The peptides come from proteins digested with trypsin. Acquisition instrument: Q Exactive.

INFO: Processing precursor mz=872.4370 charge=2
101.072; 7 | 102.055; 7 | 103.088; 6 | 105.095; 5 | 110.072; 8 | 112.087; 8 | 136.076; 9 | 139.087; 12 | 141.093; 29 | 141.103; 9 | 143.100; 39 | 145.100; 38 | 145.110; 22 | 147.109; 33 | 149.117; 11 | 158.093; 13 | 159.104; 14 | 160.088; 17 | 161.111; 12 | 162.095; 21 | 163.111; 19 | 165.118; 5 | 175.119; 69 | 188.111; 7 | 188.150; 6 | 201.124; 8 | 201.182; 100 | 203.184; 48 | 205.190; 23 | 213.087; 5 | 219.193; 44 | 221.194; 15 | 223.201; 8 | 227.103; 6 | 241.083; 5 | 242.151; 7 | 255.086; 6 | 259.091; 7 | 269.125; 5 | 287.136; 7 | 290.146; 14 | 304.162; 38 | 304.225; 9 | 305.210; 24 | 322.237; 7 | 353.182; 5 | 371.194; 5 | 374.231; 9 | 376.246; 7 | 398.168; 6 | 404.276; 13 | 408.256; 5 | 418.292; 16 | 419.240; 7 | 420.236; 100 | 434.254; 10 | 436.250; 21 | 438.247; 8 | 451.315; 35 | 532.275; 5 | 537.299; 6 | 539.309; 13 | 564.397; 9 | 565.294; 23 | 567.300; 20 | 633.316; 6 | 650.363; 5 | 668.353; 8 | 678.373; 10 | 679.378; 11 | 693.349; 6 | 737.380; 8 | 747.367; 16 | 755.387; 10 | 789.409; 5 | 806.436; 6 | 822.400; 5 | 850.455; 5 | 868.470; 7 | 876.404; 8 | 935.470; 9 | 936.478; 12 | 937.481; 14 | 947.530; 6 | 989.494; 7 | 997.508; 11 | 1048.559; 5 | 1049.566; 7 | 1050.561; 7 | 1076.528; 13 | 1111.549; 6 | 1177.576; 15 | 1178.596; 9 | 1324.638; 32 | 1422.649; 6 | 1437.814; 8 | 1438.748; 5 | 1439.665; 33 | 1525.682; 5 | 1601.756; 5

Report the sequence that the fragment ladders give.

Precursor m/z 872.4370, charge 2+, neutral mass 1742.859 Da.

y-ion ladder, read starting at the C-terminus, from H2O plus a proton (19.018):
y1 175.119: +156.101 = R
y2 304.162: +129.043 = E
y4 532.275: +228.113 = tentatively D + L/I, or E + V, or M + P, order unknown
y5 633.316: +101.041 = T
y6 747.367: +114.051 = N
y7 876.404: +129.037 = E
y8 989.494: +113.090 = L/I
y9 1076.528: +87.034 = S
y10 1177.576: +101.048 = T
y11 1324.638: +147.062 = F
Step from the last y ion to MH+: 419.23 = D with the terminal +304.21

b-ion ladder, read starting at the N-terminus, from a single proton (1.007):
b1 420.236: +419.229 = D with the terminal +304.21
b2 567.300: +147.064 = F
b3 668.353: +101.053 = T
b4 755.387: +87.034 = S
b5 868.470: +113.083 = L/I
b6 997.508: +129.038 = E
b7 1111.549: +114.041 = N

Reading, N- to C-terminus: [+304.2054]-DFTSLENT{228.113}ER (unresolved stretches are given as masses). Mass does not tell L from I, so L stands for either.

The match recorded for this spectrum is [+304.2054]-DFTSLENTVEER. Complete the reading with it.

228.113 = VE (calculated 228.111)
The peptide's calculated mass is 1742.863 Da.

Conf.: confident
Peak identities:
- imm(E), 102.055
- imm(R-NH3), 112.087
- y1-NH3, 158.093
- y1, 175.119
- y2-NH3, 287.136
- y2, 304.162
- tag ion, 305.210
- b1, 420.236
- y4, 532.275
- a2, 539.309
- b2, 567.300
- y5, 633.316
- b3, 668.353
- b4-H2O, 737.380
- y6, 747.367
- b4, 755.387
- b5-H2O, 850.455
- b5, 868.470
- y7, 876.404
- y8, 989.494
- b6, 997.508
- y9, 1076.528
- b7, 1111.549
- y10, 1177.576
- y11, 1324.638